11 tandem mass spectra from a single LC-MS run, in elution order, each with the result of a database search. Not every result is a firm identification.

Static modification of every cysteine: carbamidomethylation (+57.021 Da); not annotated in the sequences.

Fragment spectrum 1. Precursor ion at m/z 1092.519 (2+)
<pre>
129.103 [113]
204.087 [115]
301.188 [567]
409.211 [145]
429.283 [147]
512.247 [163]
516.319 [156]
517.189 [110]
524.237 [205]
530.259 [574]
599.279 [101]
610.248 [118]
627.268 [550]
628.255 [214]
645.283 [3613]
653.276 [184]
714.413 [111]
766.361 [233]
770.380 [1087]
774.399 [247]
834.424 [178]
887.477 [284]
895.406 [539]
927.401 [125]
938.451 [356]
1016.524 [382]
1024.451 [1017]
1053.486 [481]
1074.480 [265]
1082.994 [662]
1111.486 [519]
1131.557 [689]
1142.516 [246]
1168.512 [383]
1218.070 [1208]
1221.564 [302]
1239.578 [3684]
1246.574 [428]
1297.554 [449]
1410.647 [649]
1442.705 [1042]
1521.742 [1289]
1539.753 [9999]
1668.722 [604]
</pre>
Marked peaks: y3 (301.19) | y4 (429.28) | y5 (516.32) | y7 (774.40) | y8 (887.48) | y9 (1016.52) | y10 (1131.56) | y11 (1246.57) | y13 (1442.71) | y14 (1539.75) | y14 2+ (770.38) | b5 (530.26) | b6 (645.28) | b9 (938.45) | b10 (1053.49) | b11 (1168.51) | b12 (1297.55) | b13 (1410.65) | b15 (1668.72) | y1-H2O (129.10) | y14-H2O (1521.74) | b5-H2O (512.25) | b6-H2O (627.27) | b6-NH3 (628.26) | int(DPPV) (409.21) | int(PPVDD) (524.24) | int(PPVDDE) (653.28)
Matches:
1. KTNADDPPVDDELEESKPGK	very high, 99%

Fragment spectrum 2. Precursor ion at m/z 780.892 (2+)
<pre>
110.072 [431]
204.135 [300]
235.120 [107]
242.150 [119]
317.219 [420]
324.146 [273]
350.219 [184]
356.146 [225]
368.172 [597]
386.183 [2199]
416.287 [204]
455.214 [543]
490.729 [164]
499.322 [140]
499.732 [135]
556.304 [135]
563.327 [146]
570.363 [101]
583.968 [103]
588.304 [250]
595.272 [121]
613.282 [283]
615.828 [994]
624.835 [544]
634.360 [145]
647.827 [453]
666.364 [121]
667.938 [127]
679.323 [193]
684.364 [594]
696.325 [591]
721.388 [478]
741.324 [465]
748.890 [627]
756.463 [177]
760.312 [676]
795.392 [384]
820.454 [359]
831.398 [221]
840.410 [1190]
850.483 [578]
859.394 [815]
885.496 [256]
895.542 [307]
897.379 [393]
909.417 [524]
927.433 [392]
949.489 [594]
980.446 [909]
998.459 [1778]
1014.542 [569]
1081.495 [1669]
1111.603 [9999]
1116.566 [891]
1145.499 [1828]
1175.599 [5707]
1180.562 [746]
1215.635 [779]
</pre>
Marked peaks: y2 (204.14) | y3 (317.22) | y4 (416.29) | y5 (563.33) | y6 (634.36) | y7 (721.39) | y8 (820.45) | y9 (949.49) | y11 (1175.60) | y11 2+ (588.30) | b3 (386.18) | b6 (741.32) | b8 (927.43) | b9 (998.46) | b9 2+ (499.73) | b10 (1145.50) | b12 2+ (679.32) | y5-CH4SO (499.32) | y6-CH4SO (570.36) | y8-CH4SO (756.46) | y10-CH4SO (1014.54) | y11-CH4SO (1111.60) | y11-CH4SO 2+ (556.30) | y12-H2O 2+ (647.83) | b3-H2O (368.17) | b8-H2O (909.42) | b8-H2O 2+ (455.21) | b9-H2O (980.45) | b9-H2O 2+ (490.73) | b10-CH4SO (1081.50) | b11-CH4SO (1180.56) | prec-CH4SO 2+ (748.89) | int(HP) (235.12) | int(PEE) (356.15) | int(PEEVSA) (613.28) | imm. H (110.07)
Matches:
1. TFHPEEVSAM(ox)VLGK	very high, 99%

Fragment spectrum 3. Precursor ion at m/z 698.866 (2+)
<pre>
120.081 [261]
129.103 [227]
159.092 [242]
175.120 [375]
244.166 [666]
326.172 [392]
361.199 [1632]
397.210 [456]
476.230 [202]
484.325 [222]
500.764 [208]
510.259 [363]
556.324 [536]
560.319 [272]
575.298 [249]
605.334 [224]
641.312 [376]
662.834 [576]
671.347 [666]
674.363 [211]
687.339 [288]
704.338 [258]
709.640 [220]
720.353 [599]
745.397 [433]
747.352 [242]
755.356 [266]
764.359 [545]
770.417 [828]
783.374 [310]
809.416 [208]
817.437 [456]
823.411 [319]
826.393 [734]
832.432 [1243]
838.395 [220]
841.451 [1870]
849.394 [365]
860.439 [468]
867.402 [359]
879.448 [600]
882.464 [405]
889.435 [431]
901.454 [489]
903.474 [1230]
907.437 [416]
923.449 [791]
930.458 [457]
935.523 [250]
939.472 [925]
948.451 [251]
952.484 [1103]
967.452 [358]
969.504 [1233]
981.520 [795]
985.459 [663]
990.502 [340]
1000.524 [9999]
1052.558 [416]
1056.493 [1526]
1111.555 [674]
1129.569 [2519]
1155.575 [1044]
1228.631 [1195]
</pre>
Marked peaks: y1 (175.12) | y2 (361.20) | y3 (476.23) | y4 (575.30) | y5 (674.36) | y6 (745.40) | y7 (832.43) | y8 (903.47) | y9 (1000.52) | y9 2+ (500.76) | y10 (1129.57) | y11 (1228.63) | b4 (397.21) | y10-H2O (1111.56) | int(PVE) (326.17) | imm. W (159.09)
Matches:
1. APVEPASAVVDWR	very high, 99%

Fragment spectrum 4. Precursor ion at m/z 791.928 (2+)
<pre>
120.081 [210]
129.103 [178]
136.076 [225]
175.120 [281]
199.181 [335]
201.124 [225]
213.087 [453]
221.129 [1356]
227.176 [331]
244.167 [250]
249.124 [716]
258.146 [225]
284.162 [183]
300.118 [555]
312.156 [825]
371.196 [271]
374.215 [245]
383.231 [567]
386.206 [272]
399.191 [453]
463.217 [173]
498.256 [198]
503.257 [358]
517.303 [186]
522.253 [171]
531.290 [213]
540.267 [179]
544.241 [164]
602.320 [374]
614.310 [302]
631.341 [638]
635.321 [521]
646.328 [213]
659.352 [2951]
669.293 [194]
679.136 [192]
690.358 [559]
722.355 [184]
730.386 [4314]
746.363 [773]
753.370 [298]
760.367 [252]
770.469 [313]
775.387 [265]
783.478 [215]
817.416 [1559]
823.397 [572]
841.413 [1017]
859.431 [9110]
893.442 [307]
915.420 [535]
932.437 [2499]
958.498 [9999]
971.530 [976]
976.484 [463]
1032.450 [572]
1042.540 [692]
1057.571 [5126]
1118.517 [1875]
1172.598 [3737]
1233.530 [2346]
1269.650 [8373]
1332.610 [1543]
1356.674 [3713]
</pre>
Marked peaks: y1 (175.12) | y3 (374.22) | y4 (503.26) | y5 (602.32) | y6 (659.35) | y7 (730.39) | y8 (859.43) | y9 (958.50) | y10 (1057.57) | y11 (1172.60) | y12 (1269.65) | y12 2+ (635.32) | y13 (1356.67) | b2 (227.18) | y8-H2O (841.41) | a2 (199.18) | int(LS) (201.12) | int(PD) (213.09) | int(SPD) (300.12) | int(PDV) (312.16) | int(SPDV) (399.19) | int(PDVVE) (540.27)
Matches:
1. LLSPDVVEAGVEQAR	very high, 99%
Probably mixed in: TFVDWDADNLEQK, 2+, precursor 790.87. Ions: b2 (249.12) | b4 (463.22) | y4 (517.30) | y5 (631.34) | y8 (932.44) | y9 (1118.52) | y11 (1332.61)

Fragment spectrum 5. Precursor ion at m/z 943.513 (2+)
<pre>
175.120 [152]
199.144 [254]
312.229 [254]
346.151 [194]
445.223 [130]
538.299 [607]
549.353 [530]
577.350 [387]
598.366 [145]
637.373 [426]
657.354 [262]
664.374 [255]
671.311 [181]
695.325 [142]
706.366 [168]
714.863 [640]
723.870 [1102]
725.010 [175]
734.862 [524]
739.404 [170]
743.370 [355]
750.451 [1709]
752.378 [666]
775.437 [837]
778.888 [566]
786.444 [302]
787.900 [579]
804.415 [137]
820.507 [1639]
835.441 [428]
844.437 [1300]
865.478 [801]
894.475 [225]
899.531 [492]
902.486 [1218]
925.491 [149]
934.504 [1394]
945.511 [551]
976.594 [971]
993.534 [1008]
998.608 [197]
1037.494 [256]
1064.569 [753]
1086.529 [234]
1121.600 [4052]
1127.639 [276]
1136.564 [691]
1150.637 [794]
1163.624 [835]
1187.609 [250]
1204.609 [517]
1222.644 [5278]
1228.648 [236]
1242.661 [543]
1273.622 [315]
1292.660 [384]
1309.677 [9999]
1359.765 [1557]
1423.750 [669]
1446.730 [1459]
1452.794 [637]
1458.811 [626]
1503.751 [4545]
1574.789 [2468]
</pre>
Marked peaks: y1 (175.12) | y4 (538.30) | y5 (637.37) | y6 (750.45) | y7 (865.48) | y8 (993.53) | y9 (1064.57) | y10 (1121.60) | y11 (1222.64) | y12 (1309.68) | y13 (1446.73) | y13 2+ (723.87) | y14 (1503.75) | y14 2+ (752.38) | y15 (1574.79) | y15 2+ (787.90) | y16 2+ (844.44) | b2 (199.14) | b3 (312.23) | b6 (577.35) | b7 (664.37) | b12 (1136.56) | y12-NH3 (1292.66) | y13-H2O 2+ (714.86) | y14-H2O 2+ (743.37) | y15-H2O 2+ (778.89) | y16-H2O 2+ (835.44) | a6 (549.35) | prec-H2O 2+ (934.50)
Matches:
1. VVLAGHSTGAQDIVSYLR	very high, 99%

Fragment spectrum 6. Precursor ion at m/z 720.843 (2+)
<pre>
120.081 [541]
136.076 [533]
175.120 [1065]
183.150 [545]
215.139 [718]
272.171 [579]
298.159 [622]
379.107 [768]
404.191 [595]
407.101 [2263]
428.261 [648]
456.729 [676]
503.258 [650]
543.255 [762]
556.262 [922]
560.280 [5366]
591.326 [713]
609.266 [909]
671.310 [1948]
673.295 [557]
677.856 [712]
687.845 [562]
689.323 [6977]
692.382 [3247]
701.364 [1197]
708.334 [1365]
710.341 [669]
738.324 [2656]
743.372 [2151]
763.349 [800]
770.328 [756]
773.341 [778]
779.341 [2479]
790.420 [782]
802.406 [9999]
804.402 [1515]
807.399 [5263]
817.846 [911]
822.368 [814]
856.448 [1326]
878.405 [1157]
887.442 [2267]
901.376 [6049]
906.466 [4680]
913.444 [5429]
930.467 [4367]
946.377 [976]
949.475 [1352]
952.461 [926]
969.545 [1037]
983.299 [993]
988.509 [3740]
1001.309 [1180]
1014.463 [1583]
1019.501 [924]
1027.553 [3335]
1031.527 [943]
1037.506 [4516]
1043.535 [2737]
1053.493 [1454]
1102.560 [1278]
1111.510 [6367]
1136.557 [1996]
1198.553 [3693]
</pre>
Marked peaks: y5 (609.27) | y6 (738.32) | y7 (901.38) | y8 (1014.46) | y9 (1111.51) | y9 2+ (556.26) | y10 (1198.55) | a2 (215.14) | imm. Y (136.08)
Matches:
1. ELSPLYEMEMAK	very high, 99%

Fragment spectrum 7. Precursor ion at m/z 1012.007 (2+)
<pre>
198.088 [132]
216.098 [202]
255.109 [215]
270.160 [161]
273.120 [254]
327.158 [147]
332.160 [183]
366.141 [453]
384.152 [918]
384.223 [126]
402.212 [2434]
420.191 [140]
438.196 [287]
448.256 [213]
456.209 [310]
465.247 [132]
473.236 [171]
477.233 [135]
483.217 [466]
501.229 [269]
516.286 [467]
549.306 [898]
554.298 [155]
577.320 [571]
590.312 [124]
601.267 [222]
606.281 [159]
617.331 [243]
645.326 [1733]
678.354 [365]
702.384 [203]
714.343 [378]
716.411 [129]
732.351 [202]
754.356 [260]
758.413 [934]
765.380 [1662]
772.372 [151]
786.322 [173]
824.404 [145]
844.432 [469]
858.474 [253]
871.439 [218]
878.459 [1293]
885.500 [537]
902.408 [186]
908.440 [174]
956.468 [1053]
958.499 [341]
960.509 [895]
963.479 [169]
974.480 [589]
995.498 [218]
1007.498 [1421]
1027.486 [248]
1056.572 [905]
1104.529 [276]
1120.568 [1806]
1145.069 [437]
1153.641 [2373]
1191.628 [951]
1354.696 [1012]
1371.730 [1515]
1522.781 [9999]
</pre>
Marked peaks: y5 (549.31) | y6 (678.35) | y7 (765.38) | y8 (878.46) | y9 (1007.50) | y10 (1120.57) | y11 (1191.63) | y12 (1354.70) | y14 (1522.78) | b5 (501.23) | y4-H2O (384.22) | b4-H2O (384.15) | b5-H2O (483.22) | a5 (473.24) | int(SQ-H2O) (198.09) | int(SQ) (216.10) | int(GSQ-H2O) (255.11) | int(GSQ) (273.12) | int(PAY) (332.16) | int(YALE) (477.23) | int(PAYAL) (516.29) | int(PAYALE) (645.33)
Matches:
1. EGSQVPAYALEISEFPTGK	very high, 99%

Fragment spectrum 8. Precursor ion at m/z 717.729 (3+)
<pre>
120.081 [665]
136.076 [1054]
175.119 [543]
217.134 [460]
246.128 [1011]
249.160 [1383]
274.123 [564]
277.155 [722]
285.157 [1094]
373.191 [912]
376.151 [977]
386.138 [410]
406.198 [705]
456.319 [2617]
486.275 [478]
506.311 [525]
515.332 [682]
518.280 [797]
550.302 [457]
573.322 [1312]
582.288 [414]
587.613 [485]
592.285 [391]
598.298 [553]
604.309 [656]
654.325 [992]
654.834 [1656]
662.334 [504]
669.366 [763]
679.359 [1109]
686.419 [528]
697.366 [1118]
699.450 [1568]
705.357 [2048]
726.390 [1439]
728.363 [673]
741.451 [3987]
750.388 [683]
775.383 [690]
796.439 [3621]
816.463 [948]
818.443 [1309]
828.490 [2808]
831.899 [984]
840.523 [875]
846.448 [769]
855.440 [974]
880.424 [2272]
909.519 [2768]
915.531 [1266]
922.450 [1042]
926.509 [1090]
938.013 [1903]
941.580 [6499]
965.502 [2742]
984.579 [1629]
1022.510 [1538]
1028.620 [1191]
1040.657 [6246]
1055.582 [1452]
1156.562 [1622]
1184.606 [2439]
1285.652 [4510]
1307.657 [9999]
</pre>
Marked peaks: y1 (175.12) | y4 (515.33) | y6 (699.45) | y7 (828.49) | y8 (941.58) | y9 (1040.66) | y16 2+ (938.01) | b2 (277.16) | b3 (406.20) | b11 2+ (662.33) | a2 (249.16) | imm. Y (136.08)
Matches:
1. YLEYLEDGKVLEALQVLR	high, 90%

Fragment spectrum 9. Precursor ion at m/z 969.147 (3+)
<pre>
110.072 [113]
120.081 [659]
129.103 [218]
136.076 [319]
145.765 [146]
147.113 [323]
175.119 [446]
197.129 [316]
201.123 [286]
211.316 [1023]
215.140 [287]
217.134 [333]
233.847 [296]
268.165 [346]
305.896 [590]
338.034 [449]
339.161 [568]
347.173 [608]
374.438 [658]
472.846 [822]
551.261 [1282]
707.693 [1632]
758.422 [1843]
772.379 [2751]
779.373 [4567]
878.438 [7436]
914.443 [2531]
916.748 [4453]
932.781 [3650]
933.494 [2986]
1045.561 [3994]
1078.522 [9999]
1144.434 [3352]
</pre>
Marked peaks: y1 (147.11) | y3 2+ (197.13) | b3 (347.17) | b9 (1078.52) | y1-H2O (129.10) | imm. F (120.08)
Matches:
1. FAQENDILFLETSAFTGEGVEDVFVK	low, 60%

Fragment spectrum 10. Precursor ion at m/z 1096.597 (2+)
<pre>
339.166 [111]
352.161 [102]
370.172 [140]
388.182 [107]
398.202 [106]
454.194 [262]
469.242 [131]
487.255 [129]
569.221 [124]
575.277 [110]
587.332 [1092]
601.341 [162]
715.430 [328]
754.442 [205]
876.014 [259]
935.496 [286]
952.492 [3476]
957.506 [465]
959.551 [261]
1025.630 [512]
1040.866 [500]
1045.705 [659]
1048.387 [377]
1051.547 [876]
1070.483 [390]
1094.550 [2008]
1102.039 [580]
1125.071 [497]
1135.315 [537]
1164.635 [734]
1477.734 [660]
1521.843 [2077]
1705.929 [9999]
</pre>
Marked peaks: y8 (952.49) | y9 (1051.55) | y10 (1164.64) | y13 (1521.84) | y15 (1705.93) | b6 (487.26) | b5-H2O (398.20) | b6-H2O (469.24)
Matches:
1. SAVSAAPSPFLLVPAFDSFLR	high, 90%

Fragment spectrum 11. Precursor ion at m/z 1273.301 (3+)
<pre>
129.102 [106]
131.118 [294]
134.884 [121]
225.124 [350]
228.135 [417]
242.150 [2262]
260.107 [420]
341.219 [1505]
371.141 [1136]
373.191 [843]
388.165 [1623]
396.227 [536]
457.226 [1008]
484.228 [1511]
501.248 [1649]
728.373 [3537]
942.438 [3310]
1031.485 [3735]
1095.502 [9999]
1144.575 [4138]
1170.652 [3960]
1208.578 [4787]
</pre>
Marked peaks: y9 (1095.50) | y10 (1208.58) | b2 (242.15) | b3 (341.22) | b6 (728.37) | y1-H2O (129.10) | b2-NH3 (225.12) | int(QV) (228.14) | int(CV) (260.11) | int(CVI) (373.19) | int(VQC) (388.17) | int(ILDD) (457.23) | int(QCVI) (501.25)
Matches:
1. LQVQCVILDDVVNTNALVDEIEEIGM(ox)TEEEKQK	low, 60%

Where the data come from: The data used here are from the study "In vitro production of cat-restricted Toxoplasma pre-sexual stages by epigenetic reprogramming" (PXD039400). Species listed for the study: Homo sapiens and Toxoplasma gondii RH. Recorded for this sample: strain: RH AP2XII-1 mAID / AP2XI-2 mAID; material: infected human foreskin fibroblast cells; genotype: AP2XII-1 and AP2XI-2 conditional double knockdown (auxin-inducible degron); treatment: indole-3-acetic acid (AP2 depletion); time: 48 h; medium: DMEM with 10% fetal bovine serum. The digesting enzyme was trypsin. Instrument | Q Exactive HF.